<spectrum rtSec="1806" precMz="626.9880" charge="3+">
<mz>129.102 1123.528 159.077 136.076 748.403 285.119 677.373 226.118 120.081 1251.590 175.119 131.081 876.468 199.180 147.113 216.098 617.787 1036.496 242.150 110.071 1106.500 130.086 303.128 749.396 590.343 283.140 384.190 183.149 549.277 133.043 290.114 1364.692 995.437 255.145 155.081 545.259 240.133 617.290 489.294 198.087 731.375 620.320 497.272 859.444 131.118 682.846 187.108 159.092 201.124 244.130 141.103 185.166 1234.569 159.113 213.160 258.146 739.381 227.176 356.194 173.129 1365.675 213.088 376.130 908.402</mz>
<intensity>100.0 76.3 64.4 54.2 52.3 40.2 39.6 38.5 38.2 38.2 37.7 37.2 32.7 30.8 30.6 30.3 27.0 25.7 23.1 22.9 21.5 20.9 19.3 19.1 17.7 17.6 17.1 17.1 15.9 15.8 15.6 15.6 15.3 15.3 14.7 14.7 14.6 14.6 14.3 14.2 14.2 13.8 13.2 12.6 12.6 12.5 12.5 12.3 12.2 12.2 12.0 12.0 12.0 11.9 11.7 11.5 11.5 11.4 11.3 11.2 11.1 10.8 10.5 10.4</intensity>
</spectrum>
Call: TGGSVLLQSC[+57.0215]QASTWRK
Est. probability: 99%
Next best: none in contention
Modifications: carbamidomethylation on C10 | Formula: C79H131N25O26S | Monoisotopic mass: 1877.9418 Da | Share of listed intensity explained: 71% | Observed mass: 1877.942 Da
Annotated peaks:
129.102 → y1-H2O
130.086 → y1-NH3
131.081 → a2
133.043 → imm C(cam)
147.113 → y1
159.077 → b2
159.092 → imm W
159.113 → int(SV-CO)
185.166 → int(VL-CO)
187.108 → int(SV)
198.087 → b3-H2O
199.180 → int(LL-CO)
213.160 → int(VL)
216.098 → b3
226.118 → int(GSV-H2O)
227.176 → int(LL)
242.150 → int(LQ)
244.130 → int(GSV)
285.119 → b4-H2O
303.128 → b4
376.130 → int(QSC[+57.0215])
384.190 → b5-H2O
489.294 → y3
497.272 → b6-H2O
590.343 → y4
617.290 → y10-H2O^2
617.787 → y10-NH3^2
677.373 → y5
682.846 → y11^2
731.375 → y6-NH3
739.381 → y12^2
748.403 → y6
859.444 → y7-NH3
876.468 → y7
1036.496 → y8
1106.500 → y9-NH3
1123.528 → y9
1234.569 → y10-NH3
1251.590 → y10
1364.692 → y11

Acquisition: The sample: run type: standard. The peptide ions were fragmented by HCD. These are synthetic peptides, not a digest.